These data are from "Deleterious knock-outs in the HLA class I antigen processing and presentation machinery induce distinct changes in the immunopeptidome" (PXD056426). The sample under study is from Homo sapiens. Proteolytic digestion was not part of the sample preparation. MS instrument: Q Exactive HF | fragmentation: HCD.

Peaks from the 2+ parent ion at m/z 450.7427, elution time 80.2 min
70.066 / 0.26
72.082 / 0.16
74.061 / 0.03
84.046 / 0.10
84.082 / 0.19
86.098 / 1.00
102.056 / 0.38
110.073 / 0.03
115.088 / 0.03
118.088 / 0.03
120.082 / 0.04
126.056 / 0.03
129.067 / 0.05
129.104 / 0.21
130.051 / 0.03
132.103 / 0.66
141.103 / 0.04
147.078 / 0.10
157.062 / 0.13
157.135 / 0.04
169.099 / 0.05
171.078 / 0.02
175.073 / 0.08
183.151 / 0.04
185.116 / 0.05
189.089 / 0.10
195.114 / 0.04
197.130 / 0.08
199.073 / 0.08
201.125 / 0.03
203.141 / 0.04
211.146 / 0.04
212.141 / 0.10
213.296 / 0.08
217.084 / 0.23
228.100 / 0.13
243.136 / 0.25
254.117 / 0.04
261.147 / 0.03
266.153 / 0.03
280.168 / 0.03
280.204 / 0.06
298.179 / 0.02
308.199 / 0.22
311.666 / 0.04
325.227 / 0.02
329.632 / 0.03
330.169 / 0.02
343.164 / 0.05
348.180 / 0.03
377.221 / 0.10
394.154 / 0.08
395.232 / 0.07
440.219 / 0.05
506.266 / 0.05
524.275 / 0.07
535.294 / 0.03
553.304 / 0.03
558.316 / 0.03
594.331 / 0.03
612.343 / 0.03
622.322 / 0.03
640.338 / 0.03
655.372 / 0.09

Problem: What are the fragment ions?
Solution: [(132.103, "y1"), (261.147, "y2"), (348.180, "y3"), (558.316, "y5"), (655.372, "y6"), (175.073, "b2"), (343.164, "b4"), (440.219, "b5"), (553.304, "b6"), (640.338, "b7"), (243.136, "y2-H2O"), (330.169, "y3-H2O"), (157.062, "b2-H2O"), (228.100, "b3-H2O"), (535.294, "b6-H2O"), (622.322, "b7-H2O"), (147.078, "a2"), (612.343, "a7"), (141.103, "int AP-CO"), (169.099, "int AP"), (183.151, "int PL-CO"), (189.089, "int SE-CO"), (195.114, "int PP"), (199.073, "int SE-H2O"), (201.125, "int LS"), (211.146, "int PL"), (217.084, "int SE"), (266.153, "int APP"), (280.168, "int PLS-H2O"), (298.179, "int PLS"), (308.199, "int PPL"), (395.232, "int PPLS"), (524.275, "int PPLSE"), (70.066, "imm. P"), (84.046, "imm. E-H2O"), (86.098, "imm. L/I"), (102.056, "imm. E")]

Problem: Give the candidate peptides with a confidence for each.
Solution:
1. SSAPPLSEL, confident, 99%

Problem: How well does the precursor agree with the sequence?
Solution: m/z calculated: 450.7373. Resulting error: +12.0 ppm.

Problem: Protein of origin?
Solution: Phosphoinositide 3-kinase regulatory subunit 4 (PIK3R4, Q99570), residues 1227 to 1235.

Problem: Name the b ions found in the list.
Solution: b2, b4, b5, b6 and b7.